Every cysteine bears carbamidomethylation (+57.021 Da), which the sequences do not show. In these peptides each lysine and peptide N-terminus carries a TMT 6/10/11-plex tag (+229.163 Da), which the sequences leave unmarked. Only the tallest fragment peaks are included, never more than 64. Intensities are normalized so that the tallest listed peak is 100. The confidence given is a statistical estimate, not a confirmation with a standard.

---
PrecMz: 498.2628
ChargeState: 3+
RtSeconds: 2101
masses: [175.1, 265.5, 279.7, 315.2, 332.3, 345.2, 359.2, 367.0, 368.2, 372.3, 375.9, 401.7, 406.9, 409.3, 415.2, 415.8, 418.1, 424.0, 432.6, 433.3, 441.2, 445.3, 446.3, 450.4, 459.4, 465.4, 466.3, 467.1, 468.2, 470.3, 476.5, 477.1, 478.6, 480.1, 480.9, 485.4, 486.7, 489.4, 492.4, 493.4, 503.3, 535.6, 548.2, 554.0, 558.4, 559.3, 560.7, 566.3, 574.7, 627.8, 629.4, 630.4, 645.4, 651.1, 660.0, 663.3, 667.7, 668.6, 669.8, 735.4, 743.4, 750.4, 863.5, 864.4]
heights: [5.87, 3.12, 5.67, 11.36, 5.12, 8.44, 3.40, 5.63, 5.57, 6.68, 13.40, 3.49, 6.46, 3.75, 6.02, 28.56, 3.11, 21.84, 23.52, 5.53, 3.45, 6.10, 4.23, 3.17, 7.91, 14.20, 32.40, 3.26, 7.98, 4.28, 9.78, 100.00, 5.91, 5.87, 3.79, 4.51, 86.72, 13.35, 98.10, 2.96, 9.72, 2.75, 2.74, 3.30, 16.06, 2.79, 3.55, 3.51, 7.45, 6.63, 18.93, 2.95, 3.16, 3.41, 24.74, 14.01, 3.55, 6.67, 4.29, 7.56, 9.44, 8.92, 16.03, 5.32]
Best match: NTLANSCGTGIR (prob. 99%)
Modified residues: only the fixed ones
Precursor error: -0.1 ppm
Share of listed intensity explained: 50%
Precursor neutral mass: 1491.767 Da
Fragment matches: 492.4 p-H2O^3, 486.7 b7-H2O^2, 415.8 b6^2, 660.0 b11^2, 432.6 y8^2, 629.4 b4, 558.4 b3, 663.3 y6, 375.9 y7^2, 315.2 b4^2, 503.3 y5, 743.4 b5, 750.4 y7, 345.2 y3, 445.3 b2, 175.1 y1, 332.3 y6^2, 630.4 b4 13C, 559.3 b3 13C

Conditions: Sample species: Homo sapiens. Protease for the digest: trypsin. The instrument in this experiment was Orbitrap Fusion Lumos; ions were fragmented by CID. Fragment tolerance: 0.5 m/z.